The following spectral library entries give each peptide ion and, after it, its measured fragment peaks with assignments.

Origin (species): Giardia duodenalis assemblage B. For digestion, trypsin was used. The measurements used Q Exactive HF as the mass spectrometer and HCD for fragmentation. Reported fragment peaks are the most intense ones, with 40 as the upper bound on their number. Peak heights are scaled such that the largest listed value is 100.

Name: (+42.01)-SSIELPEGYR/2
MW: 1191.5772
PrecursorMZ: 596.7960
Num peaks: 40
84.0449 3 imm. E-H2O
84.0813 7
86.0971 100 imm. L/I
102.0553 4 a1+
110.0716 9
120.0811 10
129.1024 11
136.0757 8 imm. Y
147.1124 3
155.1177 5
173.1284 19 SI-CO internal
175.1191 14 y1+
181.0609 3
197.1278 4
199.0716 12 b2-H2O+
201.1234 10 SI internal
203.1210 3
215.1388 10 IE-CO internal
217.0813 4 b2+
243.1340 13 IE internal
266.1501 12
284.1595 12
294.1440 5
300.1546 4
302.1711 13 a3+
302.3237 6
311.1550 6 y5++
312.1553 28 b3-H2O+
330.1657 39 b3+
339.2101 4
395.2036 14 y3+
441.1963 4 b4-H2O+
459.2077 15 b4+
549.2431 3
604.2731 6 y5-NH3+
621.2993 84 y5+
734.3822 36 y6+
845.3989 7
863.4263 52 y7+
976.4988 3
Confidence in the match: 0.99